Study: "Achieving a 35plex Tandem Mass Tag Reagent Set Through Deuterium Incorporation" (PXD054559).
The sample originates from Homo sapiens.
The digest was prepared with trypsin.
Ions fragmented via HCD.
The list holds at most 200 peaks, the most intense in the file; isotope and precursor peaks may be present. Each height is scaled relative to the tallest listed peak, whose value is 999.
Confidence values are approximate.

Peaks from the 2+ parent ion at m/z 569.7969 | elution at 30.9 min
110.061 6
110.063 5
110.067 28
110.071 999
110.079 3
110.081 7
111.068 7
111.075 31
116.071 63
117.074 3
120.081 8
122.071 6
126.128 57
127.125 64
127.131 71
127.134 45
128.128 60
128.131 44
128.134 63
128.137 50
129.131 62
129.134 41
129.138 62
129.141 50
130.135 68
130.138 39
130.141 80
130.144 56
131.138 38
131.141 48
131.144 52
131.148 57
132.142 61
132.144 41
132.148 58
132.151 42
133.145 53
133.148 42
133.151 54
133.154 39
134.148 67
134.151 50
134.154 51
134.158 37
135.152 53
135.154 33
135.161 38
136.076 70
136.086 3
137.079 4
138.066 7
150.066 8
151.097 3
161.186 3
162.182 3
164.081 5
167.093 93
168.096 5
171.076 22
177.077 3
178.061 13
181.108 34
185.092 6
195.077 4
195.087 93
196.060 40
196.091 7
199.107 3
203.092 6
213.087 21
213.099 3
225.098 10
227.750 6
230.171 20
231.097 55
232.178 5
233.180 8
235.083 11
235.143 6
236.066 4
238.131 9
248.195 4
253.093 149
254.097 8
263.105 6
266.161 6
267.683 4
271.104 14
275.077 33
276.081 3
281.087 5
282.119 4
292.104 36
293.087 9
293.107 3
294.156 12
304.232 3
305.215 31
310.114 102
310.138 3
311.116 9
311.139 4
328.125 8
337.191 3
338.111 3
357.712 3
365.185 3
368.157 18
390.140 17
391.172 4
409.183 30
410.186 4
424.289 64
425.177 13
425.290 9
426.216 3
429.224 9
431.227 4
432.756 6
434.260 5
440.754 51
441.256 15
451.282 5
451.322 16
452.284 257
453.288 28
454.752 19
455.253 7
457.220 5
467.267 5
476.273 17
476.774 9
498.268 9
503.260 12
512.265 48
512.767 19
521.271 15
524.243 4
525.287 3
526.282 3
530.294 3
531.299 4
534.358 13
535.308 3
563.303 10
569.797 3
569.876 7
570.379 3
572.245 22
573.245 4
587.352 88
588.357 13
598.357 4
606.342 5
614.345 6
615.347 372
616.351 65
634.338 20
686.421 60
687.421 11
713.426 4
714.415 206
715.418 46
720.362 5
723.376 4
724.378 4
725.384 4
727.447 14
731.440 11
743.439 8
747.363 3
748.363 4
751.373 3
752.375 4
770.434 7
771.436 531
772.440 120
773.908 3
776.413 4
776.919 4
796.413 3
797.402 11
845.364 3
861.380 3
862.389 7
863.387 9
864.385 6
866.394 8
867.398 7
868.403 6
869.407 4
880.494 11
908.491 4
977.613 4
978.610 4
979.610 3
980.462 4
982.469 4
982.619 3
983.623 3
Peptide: [TMTpro]-FYVGHDP [high, 99%]
Share of listed intensity explained: 85%; Bonds covered: 6 of 6; Taxon: Homo sapiens; Neutral mass: 1137.579 Da
Fragment assignments:
110.071: imm H
116.071: y1
117.074: y1 13C
120.081: imm F
126.128: reporter
127.125: reporter
127.131: reporter
127.134: reporter
128.128: reporter
128.131: reporter
128.134: reporter
128.137: reporter
129.131: reporter
129.134: reporter
129.138: reporter
129.141: reporter
130.135: reporter
130.138: reporter
130.141: reporter
130.144: reporter
131.138: reporter
131.141: reporter
131.144: reporter
131.148: reporter
132.142: reporter
132.144: reporter
132.148: reporter
132.151: reporter
133.145: reporter
133.148: reporter
133.151: reporter
133.154: reporter
134.148: reporter
134.151: reporter
134.154: reporter
134.158: reporter
135.152: reporter
135.154: reporter
135.161: reporter
136.076: imm Y
137.079: imm Y 13C
167.093: int GH-CO
168.096: int GH-CO 13C
195.087: int GH
196.091: int GH 13C
213.087: y2-H2O
225.098: int HD-CO
231.097: y2
253.093: int HD
254.097: int HD 13C
294.156: int VGH
305.215: intact tag
310.114: int GHD
311.116: int GHD 13C
368.157: y3
409.183: int VGHD
410.186: int VGHD 13C
424.289: a1
425.177: y4
425.290: a1 13C
452.284: b1
453.288: b1 13C
454.752: b5++
455.253: b5++ 13C
457.220: int YVGH
503.260: b6-H2O++
512.265: b6++
512.767: b6++ 13C
524.243: y5
569.797: p++
587.352: a2
588.357: a2 13C
615.347: b2
616.351: b2 13C
686.421: a3
687.421: a3 13C
714.415: b3
715.418: b3 13C
743.439: a4
771.436: b4
772.440: b4 13C
908.491: b5